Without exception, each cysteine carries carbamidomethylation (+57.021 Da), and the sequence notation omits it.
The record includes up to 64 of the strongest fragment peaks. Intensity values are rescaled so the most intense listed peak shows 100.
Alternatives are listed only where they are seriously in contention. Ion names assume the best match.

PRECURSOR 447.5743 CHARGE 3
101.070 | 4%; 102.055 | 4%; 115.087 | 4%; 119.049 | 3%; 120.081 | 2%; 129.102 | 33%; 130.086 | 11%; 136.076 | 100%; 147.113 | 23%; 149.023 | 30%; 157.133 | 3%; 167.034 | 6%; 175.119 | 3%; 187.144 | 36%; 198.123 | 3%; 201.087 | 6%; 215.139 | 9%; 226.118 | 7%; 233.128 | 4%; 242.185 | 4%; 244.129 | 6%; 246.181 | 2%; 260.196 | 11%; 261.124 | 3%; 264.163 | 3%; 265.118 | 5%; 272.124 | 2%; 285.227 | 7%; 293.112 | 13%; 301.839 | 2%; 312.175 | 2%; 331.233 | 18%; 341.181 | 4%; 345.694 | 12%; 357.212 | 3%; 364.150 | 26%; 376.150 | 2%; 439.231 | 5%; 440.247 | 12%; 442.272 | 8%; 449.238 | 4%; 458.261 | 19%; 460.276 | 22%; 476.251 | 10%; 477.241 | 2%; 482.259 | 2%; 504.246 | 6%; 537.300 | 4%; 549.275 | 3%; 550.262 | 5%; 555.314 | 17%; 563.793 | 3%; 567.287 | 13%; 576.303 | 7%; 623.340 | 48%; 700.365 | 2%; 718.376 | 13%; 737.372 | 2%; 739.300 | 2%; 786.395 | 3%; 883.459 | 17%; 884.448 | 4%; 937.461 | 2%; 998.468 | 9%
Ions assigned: 147.113 is y_1, 260.196 is y_2, 331.233 is y_3, 460.276 is y_4, 623.340 is y_5, 312.175 is y_5 2+, 786.395 is y_6, 883.459 is y_7, 563.793 is y_9 2+, 215.139 is b_2, 458.261 is b_4, 555.314 is b_5, 718.376 is b_6, 129.102 is y_1-H2O, 130.086 is y_1-NH3, 242.185 is y_2-H2O, 440.247 is b_4-H2O, 537.300 is b_5-H2O, 700.365 is b_6-H2O, 187.144 is a_2, 201.087 is int EA, 233.128 is int PY-CO, 244.129 is int KD, 261.124 is int PY, 265.118 is int YE-CO, 293.112 is int YE, 341.181 is int KDP, 357.212 is int LKD, 364.150 is int YEA, 376.150 is int DPY, 504.246 is int KDPY, 102.055 is Imm-E, 136.076 is Imm-Y
Putative IDs: {"TLKDPYYEAIK": "99%"}
PTMs: none; Bonds covered: 8 of 10; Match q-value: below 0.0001; Source protein: Uncharacterized protein (SMACR_03655, A0A8S8ZZW3); Observed mass: 1339.701 Da; Order not shown by the fragments: T1-L2, K3-D4

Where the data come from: In terms of species, the sample is from Sordaria macrospora. Recorded for this sample: strain: R19027 (wild type); genotype: wild type; genome: PRJNA391581; material: mycelium; time: 7 days; medium: BMM liquid medium; method: trypsin digestion, pH 8. Digestion enzyme: trypsin.